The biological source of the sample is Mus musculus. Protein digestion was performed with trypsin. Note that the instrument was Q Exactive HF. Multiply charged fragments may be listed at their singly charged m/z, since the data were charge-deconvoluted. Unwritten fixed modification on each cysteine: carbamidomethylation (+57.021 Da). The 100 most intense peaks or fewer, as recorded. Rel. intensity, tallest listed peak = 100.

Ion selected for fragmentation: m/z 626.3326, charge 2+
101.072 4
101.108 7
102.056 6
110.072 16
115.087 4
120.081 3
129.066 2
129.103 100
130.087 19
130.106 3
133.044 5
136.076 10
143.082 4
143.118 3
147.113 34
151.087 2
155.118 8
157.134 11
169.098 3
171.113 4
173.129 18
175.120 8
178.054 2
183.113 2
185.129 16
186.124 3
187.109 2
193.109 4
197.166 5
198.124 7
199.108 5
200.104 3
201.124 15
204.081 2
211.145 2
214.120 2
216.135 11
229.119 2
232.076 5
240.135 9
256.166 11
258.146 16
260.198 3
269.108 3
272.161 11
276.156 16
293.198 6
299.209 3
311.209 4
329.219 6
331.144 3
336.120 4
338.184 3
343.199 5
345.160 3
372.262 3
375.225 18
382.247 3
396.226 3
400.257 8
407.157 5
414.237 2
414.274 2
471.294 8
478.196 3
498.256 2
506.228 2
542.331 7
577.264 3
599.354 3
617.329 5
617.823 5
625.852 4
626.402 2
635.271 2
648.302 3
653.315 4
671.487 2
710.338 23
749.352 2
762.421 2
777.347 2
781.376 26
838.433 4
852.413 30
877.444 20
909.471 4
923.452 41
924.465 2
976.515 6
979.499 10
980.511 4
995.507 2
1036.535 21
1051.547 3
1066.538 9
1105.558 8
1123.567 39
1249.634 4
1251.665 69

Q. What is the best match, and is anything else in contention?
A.
  KSLAAAGYDVEK (secure, 99%)

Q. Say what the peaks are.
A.
147.113 → y1+
276.156 → y2+
375.225 → y3+
653.315 → y5+
710.338 → y6+
781.376 → y7+
852.413 → y8+
923.452 → y9+
1036.535 → y10+
1123.567 → y11+
216.135 → b2+
329.219 → b3+
400.257 → b4+
471.294 → b5+
542.331 → b6+
599.354 → b7+
762.421 → b8+
877.444 → b9+
976.515 → b10+
1105.558 → b11+
129.103 → y1-H2O+
130.087 → y1-NH3+
258.146 → y2-H2O+
198.124 → b2-H2O+
199.108 → b2-NH3+
311.209 → b3-H2O+
382.247 → b4-H2O+
101.108 → a1+
372.262 → a4+
617.329 → p-H2O++
617.823 → p-NH3++
1251.665 → p+
101.072 → int. AG-CO
115.087 → int. AA-CO
129.066 → int. AG
143.082 → int. AA
157.134 → int. LA-CO
173.129 → int. SL-CO
183.113 → int. SL-H2O
185.129 → int. LA
200.104 → int. AAG
201.124 → int. SL
214.120 → int. AAA
229.119 → int. VE
256.166 → int. LAA
272.161 → int. SLA
336.120 → int. GYD
343.199 → int. SLAA
407.157 → int. AGYD
102.056 → imm(E)
136.076 → imm(Y)
130.106 → y1-H2O+ M+1

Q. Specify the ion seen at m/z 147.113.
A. Ion y1+ is the peak at m/z 147.113: the last residue (K), charge 1+.

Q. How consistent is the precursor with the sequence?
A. 0.0 ppm, based on a calculated m/z of 626.3326.